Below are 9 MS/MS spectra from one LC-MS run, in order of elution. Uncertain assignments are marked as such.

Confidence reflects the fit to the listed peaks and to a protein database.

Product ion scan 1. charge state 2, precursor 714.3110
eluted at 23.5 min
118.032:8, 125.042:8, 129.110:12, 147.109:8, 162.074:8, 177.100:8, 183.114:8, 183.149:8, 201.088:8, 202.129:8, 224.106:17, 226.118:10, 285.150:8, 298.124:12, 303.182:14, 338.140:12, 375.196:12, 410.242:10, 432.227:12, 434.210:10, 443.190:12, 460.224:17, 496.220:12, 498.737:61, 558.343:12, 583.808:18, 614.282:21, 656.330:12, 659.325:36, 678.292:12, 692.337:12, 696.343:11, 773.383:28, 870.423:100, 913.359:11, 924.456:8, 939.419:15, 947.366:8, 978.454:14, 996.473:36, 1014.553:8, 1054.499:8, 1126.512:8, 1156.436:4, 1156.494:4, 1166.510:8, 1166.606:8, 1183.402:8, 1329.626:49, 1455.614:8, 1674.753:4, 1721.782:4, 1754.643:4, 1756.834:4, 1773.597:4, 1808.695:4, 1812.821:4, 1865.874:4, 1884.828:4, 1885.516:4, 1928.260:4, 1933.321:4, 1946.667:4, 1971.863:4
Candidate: YGLGS[Phospho]PGGPGAMGAR
Chance of being right: 98%
Precursor mass error: +0.7 ppm; Cleavages seen: 5 of 14; Precursor neutral mass: 1426.607 Da; Residues whose order the peaks leave open: Y1-S5, P9-A11, G13-R15
Assignments: {"226.118": "PGA internal", "303.182": "y3+", "434.210": "y4+", "460.224": "b5-H3PO4+", "498.737": "y12-H3PO4++", "614.282": "b7-H3PO4+", "659.325": "y7+", "773.383": "y9+", "870.423": "y10+", "996.473": "y12-H3PO4+"}

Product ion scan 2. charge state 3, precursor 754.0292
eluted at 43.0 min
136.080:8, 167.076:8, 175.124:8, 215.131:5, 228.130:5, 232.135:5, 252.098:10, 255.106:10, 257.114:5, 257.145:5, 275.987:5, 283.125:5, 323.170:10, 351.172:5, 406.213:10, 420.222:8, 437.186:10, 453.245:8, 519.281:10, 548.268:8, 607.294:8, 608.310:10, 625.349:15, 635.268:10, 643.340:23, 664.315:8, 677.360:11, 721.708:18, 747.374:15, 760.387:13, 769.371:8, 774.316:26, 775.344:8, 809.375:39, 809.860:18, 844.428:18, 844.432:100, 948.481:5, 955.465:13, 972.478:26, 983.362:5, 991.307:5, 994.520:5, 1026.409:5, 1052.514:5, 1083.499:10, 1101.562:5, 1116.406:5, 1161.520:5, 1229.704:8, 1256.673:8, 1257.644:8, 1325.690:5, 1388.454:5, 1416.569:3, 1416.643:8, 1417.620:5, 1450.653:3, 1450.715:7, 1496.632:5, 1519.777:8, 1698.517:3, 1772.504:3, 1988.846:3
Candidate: NASLSGIPS[Phospho]PGVQQPGGNISGSR
Chance of being right: 90%
Precursor mass error: +0.6 ppm; Cleavages seen: 6 of 22; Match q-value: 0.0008; Precursor neutral mass: 2259.066 Da; Residues whose order the peaks leave open: N1-I7, P8-S9, P10-Q13, G16-N18, I19-R23
Assignments: {"255.106": "b3-H2O+", "453.245": "VQQP internal", "519.281": "y5+", "643.340": "b7+", "677.360": "y14++", "747.374": "y8+", "760.387": "y16-H3PO4++", "809.375": "y16++", "844.428": "y9+", "955.465": "y10-NH3+", "972.478": "y10+", "1083.499": "y11-NH3+", "1416.643": "b14+", "1519.777": "y16-H3PO4+"}

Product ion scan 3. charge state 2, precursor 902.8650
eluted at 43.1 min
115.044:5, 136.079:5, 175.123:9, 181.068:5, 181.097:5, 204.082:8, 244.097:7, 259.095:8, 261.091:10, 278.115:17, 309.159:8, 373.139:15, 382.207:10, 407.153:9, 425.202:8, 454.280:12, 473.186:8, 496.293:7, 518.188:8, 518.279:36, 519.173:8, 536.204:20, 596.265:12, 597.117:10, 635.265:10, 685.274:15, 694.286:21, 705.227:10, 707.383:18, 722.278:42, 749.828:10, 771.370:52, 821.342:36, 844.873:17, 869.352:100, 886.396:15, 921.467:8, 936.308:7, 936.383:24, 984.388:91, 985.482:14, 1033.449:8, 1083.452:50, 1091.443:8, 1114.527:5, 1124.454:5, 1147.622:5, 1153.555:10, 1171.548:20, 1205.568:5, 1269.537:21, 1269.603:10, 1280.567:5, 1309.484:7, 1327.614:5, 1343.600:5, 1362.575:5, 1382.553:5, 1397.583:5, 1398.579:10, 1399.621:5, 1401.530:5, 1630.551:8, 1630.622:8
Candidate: YNEEWVDPSS[Phospho]PM[Oxidation]VR
Chance of being right: 95%
Precursor mass error: -1.1 ppm; Cleavages seen: 9 of 13; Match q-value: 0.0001; Precursor neutral mass: 1803.715 Da; Residues whose order the peaks leave open: Y1-N2, P8-S9, P11-V13
Assignments: {"259.095": "EE internal", "261.091": "b2-NH3+", "278.115": "b2+", "373.139": "NEE internal", "407.153": "b3+", "454.280": "y4-CH4SO+", "518.188": "b4-H2O+", "518.279": "y4+", "519.173": "b4-NH3+", "536.204": "b4+", "635.265": "y10++", "685.274": "y5+", "694.286": "a5+", "722.278": "b5+", "771.370": "y7-H3PO4+", "821.342": "b6+", "869.352": "y7+", "886.396": "y8-H3PO4+", "936.383": "b7+", "984.388": "y8+", "985.482": "y9-H3PO4+", "1083.452": "y9+", "1171.548": "y10-H3PO4+", "1269.537": "y10+", "1398.579": "y11+", "1630.622": "b13+"}

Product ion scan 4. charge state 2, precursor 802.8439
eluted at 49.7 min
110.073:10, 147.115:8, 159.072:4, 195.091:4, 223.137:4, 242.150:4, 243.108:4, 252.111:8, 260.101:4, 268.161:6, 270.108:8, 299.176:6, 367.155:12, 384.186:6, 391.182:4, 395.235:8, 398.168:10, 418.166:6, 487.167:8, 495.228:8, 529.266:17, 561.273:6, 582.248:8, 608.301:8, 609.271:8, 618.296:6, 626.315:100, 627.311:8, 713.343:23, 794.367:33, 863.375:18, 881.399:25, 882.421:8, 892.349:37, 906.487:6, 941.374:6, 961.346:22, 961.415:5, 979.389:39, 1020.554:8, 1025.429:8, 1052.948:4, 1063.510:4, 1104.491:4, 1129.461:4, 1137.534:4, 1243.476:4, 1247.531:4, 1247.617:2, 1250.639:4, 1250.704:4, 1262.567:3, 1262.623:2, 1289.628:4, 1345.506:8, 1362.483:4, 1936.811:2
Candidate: TGSGDS[Phospho]PPISPPGDQI
Chance of being right: 85%
Precursor mass error: -2.1 ppm; Cleavages seen: 5 of 15; Precursor neutral mass: 1603.673 Da; Residues whose order the peaks leave open: T1-S6, P7-I9, P12-D14, Q15-I16
Assignments: {"242.150": "y2-H2O+", "270.108": "PGD internal", "398.168": "PGDQ internal", "529.266": "y5+", "608.301": "y6-H2O+", "626.315": "y6+", "713.343": "y7+", "794.367": "b9-H3PO4+", "881.399": "b10-H3PO4+", "892.349": "b9+", "979.389": "b10+", "1020.554": "y10+", "1247.531": "b14-H3PO4+", "1345.506": "b14+"}

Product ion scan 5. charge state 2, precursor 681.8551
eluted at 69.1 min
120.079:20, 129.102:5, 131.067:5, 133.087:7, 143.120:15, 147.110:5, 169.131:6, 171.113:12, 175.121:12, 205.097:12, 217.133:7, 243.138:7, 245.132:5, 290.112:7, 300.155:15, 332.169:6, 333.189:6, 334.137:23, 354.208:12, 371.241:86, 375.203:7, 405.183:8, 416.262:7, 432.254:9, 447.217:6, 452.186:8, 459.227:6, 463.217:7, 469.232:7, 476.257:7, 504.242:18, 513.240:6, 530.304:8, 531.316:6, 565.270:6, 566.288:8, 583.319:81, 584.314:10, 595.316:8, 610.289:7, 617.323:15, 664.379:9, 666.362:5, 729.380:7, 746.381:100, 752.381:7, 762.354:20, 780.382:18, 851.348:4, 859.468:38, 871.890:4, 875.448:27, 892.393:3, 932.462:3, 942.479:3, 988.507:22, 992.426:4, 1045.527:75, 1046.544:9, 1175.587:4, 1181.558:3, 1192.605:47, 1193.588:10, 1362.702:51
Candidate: AVFGEIYPDPVR
Chance of being right: 99%
Precursor mass error: -1.7 ppm; Cleavages seen: 8 of 11; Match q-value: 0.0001; Precursor neutral mass: 1361.696 Da; Residues whose order the peaks leave open: A1-V2, P8-D9, P10-V11
Assignments: {"120.079": "Imm-F", "143.120": "a2+", "171.113": "b2+", "175.121": "y1+", "205.097": "FG internal", "300.155": "GEI internal", "334.137": "FGE internal", "354.208": "y3-NH3+", "371.241": "y3+", "375.203": "b4+", "463.217": "GEIY internal", "469.232": "y4-NH3+", "504.242": "b5+", "566.288": "y5-NH3+", "583.319": "y5+", "617.323": "b6+", "746.381": "y6+", "780.382": "b7+", "859.468": "y7+", "988.507": "y8+", "1045.527": "y9+", "1175.587": "y10-NH3+", "1192.605": "y10+", "1362.702": "p+"}

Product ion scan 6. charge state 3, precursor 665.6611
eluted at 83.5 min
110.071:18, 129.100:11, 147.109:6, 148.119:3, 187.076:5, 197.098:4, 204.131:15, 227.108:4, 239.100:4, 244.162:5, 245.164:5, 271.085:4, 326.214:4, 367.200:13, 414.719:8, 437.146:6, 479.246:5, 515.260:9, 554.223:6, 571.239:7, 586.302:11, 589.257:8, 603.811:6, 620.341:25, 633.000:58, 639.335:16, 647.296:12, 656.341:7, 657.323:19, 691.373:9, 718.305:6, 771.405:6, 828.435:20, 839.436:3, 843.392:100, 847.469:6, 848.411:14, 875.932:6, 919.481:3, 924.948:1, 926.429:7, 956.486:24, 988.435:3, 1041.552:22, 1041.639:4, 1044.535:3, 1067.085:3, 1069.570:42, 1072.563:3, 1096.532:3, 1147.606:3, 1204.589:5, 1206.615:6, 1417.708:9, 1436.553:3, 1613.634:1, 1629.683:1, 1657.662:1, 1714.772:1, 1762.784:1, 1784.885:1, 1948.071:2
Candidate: GRTAEAAADLLHAAS[Phospho]LYGK
Chance of being right: 99%
Precursor mass error: -0.4 ppm; Cleavages seen: 11 of 18; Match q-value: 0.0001; Precursor neutral mass: 1993.961 Da; Residues whose order the peaks leave open: G1-E5, A8-D9, A14-L16
Assignments: {"110.071": "Imm-H", "204.131": "y2+", "367.200": "y3+", "414.719": "y8-H3PO4++", "515.260": "b5+", "586.302": "b6+", "603.811": "b12++", "620.341": "y6-H3PO4+", "633.000": "p-H3PO4+++", "639.335": "b13++", "657.323": "b7+", "691.373": "y7-H3PO4+", "718.305": "y6+", "828.435": "y8-H3PO4+", "843.392": "b9+", "875.932": "b18-H3PO4++", "924.948": "b18++", "926.429": "y8+", "956.486": "b10+", "1069.570": "b11+", "1206.615": "b12+", "1417.708": "b15-H3PO4+"}

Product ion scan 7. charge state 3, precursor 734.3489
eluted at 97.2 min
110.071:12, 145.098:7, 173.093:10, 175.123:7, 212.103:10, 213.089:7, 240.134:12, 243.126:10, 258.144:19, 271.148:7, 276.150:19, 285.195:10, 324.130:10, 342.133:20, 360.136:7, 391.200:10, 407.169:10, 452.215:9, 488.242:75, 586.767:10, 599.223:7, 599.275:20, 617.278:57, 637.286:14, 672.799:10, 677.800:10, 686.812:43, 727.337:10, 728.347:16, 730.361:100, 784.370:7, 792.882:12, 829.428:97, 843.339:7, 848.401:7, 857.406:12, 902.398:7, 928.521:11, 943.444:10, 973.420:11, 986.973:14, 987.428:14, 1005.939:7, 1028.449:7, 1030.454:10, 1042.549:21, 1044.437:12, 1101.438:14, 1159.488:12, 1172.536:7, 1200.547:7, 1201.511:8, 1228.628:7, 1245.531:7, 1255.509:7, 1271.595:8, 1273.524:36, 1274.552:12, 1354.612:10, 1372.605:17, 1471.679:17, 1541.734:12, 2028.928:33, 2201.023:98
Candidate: ATGSGNERAEGEGGVVIEPDEK
Chance of being right: 90%
Precursor mass error: +0.2 ppm; Cleavages seen: 10 of 21; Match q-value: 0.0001; Precursor neutral mass: 2200.025 Da; Residues whose order the peaks leave open: A1-T2, G3-E10, P19-D20, E21-K22
Assignments: {"145.098": "a2+", "173.093": "b2+", "212.103": "b3-H2O+", "213.089": "PD internal", "258.144": "y2-H2O+", "276.150": "y2+", "488.242": "y4+", "599.275": "y5-H2O+", "617.278": "y5+", "637.286": "b14++", "677.800": "b15-H2O++", "686.812": "b15++", "727.337": "b16-H2O++", "728.347": "p-H2O+++", "730.361": "y6+", "784.370": "b17-NH3++", "792.882": "b17++", "829.428": "y7+", "848.401": "b18-H2O++", "857.406": "b18++", "973.420": "b10+", "1030.454": "b11+", "1042.549": "y10+", "1159.488": "b12+", "1228.628": "y12+", "1255.509": "b14-H2O+", "1273.524": "b14+", "1354.612": "b15-H2O+", "1372.605": "b15+", "1471.679": "b16+", "2028.928": "y20+", "2201.023": "p+"}

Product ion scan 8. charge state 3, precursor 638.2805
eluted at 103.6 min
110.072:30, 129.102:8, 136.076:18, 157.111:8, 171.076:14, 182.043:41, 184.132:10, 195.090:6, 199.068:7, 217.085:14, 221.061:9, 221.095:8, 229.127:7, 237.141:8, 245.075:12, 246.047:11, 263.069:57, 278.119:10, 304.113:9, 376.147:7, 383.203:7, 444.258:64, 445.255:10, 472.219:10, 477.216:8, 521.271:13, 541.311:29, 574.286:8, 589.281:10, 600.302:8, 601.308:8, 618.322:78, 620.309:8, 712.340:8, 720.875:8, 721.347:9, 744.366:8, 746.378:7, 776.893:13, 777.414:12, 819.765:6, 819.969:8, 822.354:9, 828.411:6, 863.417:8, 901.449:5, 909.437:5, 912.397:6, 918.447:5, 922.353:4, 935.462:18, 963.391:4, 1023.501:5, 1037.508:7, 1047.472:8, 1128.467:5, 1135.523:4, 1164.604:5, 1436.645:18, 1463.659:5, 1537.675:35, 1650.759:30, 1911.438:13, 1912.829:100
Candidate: DM[Oxidation]LTSDVHGRS[Phospho]PPNYK
Chance of being right: 50%
Competing matches: DM[Oxidation]LTS[Phospho]DVHGRSPPNYK (25%); DM[Oxidation]LT[Phospho]SDVHGRSPPNYK (15%)
Localization is not certain.
Precursor neutral mass: 1911.820 Da
Assignments (top candidate): {"110.072": "Imm-H", "129.102": "y1-H2O+", "136.076": "Imm-Y", "263.069": "b2+", "304.113": "TSD internal", "472.219": "PPNY internal", "521.271": "y4+", "618.322": "y5+", "776.893": "y14-H3PO4++", "1537.675": "y13+", "1650.759": "y14+", "1912.829": "p+"}

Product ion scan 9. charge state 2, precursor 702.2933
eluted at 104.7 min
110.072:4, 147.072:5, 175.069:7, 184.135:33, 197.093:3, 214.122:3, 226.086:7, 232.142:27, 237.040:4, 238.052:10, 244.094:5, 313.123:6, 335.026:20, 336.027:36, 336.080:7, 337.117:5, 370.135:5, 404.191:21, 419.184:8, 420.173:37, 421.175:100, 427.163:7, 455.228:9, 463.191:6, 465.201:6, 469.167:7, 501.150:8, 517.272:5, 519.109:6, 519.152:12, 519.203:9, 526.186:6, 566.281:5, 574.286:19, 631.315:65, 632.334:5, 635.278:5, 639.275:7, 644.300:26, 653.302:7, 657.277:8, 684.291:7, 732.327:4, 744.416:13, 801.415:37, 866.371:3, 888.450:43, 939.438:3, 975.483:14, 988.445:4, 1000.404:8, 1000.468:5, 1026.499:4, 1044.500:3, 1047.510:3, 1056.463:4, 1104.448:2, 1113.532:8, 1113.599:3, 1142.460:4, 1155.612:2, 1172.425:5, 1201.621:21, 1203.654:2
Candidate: SSSS[Phospho]SSGLGGIGDGR
Chance of being right: 50%
Competing matches: SSS[Phospho]SSSGLGGIGDGR (45%)
Localization is not certain.
Precursor neutral mass: 1402.572 Da
Assignments (top candidate): {"175.069": "b2+", "232.142": "y2+", "244.094": "b3-H2O+", "404.191": "y4+", "517.272": "y5+", "566.281": "y13-H3PO4++", "574.286": "y6+", "631.315": "y7+", "653.302": "p-H3PO4++", "732.327": "b9-H3PO4+", "801.415": "y9+", "888.450": "y10+", "975.483": "y11+", "1000.404": "b11+", "1044.500": "y12-H3PO4+", "1172.425": "b13+"}

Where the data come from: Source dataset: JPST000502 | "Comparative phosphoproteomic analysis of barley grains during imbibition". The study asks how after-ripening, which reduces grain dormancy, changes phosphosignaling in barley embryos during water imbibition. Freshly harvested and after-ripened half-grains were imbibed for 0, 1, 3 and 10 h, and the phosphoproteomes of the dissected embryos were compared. Embryos from imbibed half-grains were extracted in 8 M urea, digested with Lys-C and trypsin, and SDB-XC desalted. Phosphopeptides were enriched by HAMMOC titania tips and analysed by LC-MS/MS on a TripleTOF 5600. Recorded for this sample: organism: Hordeum vulgare; strain: Golden Promise; material: embryo; extract: phosphopeptide enrichment (HAMMOC, titania). The peptides come from proteins digested with trypsin. Instrument = TripleTOF 5600.